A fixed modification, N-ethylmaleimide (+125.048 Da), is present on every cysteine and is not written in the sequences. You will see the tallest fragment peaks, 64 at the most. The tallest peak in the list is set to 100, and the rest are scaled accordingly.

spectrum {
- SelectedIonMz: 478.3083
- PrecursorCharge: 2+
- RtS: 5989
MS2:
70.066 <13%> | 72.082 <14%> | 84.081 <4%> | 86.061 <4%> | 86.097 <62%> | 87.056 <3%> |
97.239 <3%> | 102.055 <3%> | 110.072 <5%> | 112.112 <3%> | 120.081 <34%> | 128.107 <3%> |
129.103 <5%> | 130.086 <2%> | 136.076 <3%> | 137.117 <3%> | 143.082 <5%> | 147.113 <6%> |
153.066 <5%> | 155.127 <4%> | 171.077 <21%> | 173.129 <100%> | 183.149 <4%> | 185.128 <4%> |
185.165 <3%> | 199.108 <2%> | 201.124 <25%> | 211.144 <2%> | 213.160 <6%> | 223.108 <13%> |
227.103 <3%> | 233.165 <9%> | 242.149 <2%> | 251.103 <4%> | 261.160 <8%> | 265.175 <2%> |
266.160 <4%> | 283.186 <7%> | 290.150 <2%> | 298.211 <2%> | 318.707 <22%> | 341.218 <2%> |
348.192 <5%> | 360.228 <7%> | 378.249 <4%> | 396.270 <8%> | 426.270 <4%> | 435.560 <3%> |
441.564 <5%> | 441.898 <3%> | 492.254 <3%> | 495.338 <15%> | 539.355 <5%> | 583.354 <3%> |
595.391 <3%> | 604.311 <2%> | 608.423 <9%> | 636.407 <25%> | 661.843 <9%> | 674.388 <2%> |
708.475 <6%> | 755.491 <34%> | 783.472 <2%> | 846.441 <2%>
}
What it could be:
1. SIFIVLQK(+8)	very strong
PTMs: a heavy SILAC label on K8
Calculated monoisotopic mass: 954.5994 Da
Precursor error: +2.8 ppm
Bonds covered: 6 of 7
Protein match: CP60 (Map60, Q24147)
Position in protein: 50-57
Organism: Drosophila melanogaster
Neutral mass: 954.602 Da
Residues whose order the peaks leave open: S1-I2
Peak identities: 155.13: y1, 283.19: y2, 396.27: y3, 495.34: y4, 608.42: y5, 755.49: y6, 378.25: y6^2, 201.12: b2, 348.19: b3, 137.12: y1-H2O, 265.18: y2-H2O, 266.16: y2-NH3, 783.47: b7-H2O, 173.13: a2, 185.17: int(IV-CO), 213.16: int(IV), 233.17: int(IF-CO), 242.15: int(LQ), 261.16: int(IF), 341.22: int(VLQ), 360.23: int(FIV), 72.08: imm V, 86.10: imm L/I, 120.08: imm F

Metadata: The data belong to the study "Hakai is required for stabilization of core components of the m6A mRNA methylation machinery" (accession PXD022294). The biological material was derived from Drosophila melanogaster. Sample details: strain: S2R+; material: cells; silac mix: Hakai knockdown (heavy) vs lacZ control knockdown (light), forward. Digested with trypsin. How were the spectra acquired? On Q Exactive Plus, using HCD.